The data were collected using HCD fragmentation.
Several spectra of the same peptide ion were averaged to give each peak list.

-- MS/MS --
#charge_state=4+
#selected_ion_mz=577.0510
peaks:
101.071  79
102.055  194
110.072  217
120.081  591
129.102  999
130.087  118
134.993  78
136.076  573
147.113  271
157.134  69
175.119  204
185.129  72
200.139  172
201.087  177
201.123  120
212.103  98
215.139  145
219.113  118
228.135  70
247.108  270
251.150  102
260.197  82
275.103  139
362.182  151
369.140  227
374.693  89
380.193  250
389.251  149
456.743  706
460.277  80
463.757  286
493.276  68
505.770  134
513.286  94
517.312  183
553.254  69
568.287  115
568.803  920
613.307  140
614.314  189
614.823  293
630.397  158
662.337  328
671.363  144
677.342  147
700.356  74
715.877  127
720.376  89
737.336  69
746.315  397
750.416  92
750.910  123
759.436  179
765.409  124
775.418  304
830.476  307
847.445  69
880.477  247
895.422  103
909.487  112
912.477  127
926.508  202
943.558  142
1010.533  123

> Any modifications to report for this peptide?
No, nothing to report.

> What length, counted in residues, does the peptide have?
Number of residues: 19.

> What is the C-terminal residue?
Residue: arginine (R).

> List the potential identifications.
FKAEHYVDDEKLAELQTIR (99%)

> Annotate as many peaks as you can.
175.119  y1 +R
389.251  y3 +TI
517.312  y4 +Q
630.397  y5 +L
759.436  y6 +E
830.476  y7 +A
943.558  y8 +L
715.877  y12++
765.409  y13++ +V
677.342  y17+++
613.307  b5
553.254  b9++
101.071  imm. Q
102.055  imm. E
110.072  imm. H
120.081  imm. F
136.076  imm. Y

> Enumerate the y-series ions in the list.
y1, y3, y4, y5, y6, y7, y8, y12, y13 and y17.

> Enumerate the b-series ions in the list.
b5 and b9.

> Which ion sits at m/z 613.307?
The ion observed at m/z 613.307 is b5. It represents the first 5 residues (FKAEH), charge 1+.